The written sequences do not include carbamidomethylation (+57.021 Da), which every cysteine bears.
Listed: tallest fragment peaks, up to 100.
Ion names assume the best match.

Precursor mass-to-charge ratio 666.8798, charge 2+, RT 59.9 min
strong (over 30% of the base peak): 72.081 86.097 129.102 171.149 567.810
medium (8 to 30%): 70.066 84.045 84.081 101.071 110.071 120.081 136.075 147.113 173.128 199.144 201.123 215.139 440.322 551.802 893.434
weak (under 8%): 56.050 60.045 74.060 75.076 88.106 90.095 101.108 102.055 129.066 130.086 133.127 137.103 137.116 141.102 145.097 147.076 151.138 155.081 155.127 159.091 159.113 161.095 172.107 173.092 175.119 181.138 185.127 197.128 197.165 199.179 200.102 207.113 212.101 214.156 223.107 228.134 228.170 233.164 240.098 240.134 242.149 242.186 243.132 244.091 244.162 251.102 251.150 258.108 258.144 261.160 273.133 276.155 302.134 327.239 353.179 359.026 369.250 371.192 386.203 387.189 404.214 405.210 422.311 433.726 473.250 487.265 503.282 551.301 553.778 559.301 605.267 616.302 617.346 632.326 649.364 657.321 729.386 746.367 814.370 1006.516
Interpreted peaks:
* 147.113 = y1 +K
* 276.155 = y2 +E
* 404.214 = y3 +Q
* 503.282 = y4 +V
* 632.326 = y5 +E
* 746.367 = y6 +N
* 893.434 = y7 +F
* 1006.516 = y8 +L
* 567.810 = y9^2 +K
* 617.346 = y10^2 +V
* 199.144 = b2 +VV
* 327.239 = b3 +K
* 440.322 = b4 +L
* 129.102 = y1-H2O
* 130.086 = y1-NH3
* 258.144 = y2-H2O
* 386.203 = y3-H2O
* 387.189 = y3-NH3
* 559.301 = y9-NH3^2
* 422.311 = b4-H2O
* 171.149 = a2
* 72.081 = V immonium
* 84.045 = E-H2O immonium
* 84.081 = K-NH3 immonium
* 86.097 = L/I immonium
* 101.071 = Q immonium
* 101.108 = K immonium
* 102.055 = E immonium
* 120.081 = F immonium
Potential peptides:
1) VVKLFNEVQEK [0.99]
Modified residues: none
Mass error: +0.1 ppm
Bonds covered: 10 of 10
Neutral mass: 1331.745 Da
Order not fixed by the main ion series: none

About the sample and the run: Sample species: Homo sapiens. The digesting enzyme was trypsin. Method used for fragmentation: HCD.